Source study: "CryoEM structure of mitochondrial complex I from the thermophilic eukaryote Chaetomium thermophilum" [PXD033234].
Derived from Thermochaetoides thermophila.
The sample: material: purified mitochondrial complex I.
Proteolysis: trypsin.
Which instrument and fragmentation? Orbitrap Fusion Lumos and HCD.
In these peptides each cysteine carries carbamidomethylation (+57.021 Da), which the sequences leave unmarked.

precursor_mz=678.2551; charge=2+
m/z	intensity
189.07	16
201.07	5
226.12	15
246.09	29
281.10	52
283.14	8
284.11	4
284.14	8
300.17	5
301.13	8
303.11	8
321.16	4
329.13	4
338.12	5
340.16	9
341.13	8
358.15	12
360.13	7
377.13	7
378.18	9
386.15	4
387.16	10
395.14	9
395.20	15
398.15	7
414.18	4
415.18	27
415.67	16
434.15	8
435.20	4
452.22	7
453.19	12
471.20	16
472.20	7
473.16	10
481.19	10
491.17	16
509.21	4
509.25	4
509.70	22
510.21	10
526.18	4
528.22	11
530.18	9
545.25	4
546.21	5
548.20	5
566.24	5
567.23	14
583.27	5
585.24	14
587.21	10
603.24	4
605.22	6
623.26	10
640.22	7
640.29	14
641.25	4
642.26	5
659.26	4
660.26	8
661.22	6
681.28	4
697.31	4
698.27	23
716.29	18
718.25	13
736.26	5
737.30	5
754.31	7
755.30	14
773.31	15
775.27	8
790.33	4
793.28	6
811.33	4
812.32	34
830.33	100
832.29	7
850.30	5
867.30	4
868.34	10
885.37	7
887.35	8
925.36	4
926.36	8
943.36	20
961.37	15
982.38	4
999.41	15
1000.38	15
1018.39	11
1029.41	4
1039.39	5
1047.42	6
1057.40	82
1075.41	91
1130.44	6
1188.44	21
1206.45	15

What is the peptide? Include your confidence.
GPAGGMGGMGGMGGMM, 95%

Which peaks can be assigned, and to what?
y2: 281.10
y3: 338.12
y4: 395.14
y5: 526.18
y7: 640.22
b3: 226.12
b4: 283.14
b5: 340.16
b6: 471.20
b7: 528.22
b8: 585.24
b9: 716.29
b10: 773.31
b11: 830.33
b12: 961.37
b13: 1018.39
b14: 1075.41
b15: 1206.45
y4-H2O: 377.13
b6-H2O: 453.19
b7-H2O: 510.21
b8-H2O: 567.23
b9-H2O: 698.27
b10-H2O: 755.30
b11-H2O: 812.32
b12-H2O: 943.36
b13-H2O: 1000.38
b14-H2O: 1057.40
b15-H2O: 1188.44
a14: 1047.42
int GM: 189.07
int GGM: 246.09
int GGMG: 303.11
int PAGGM: 414.18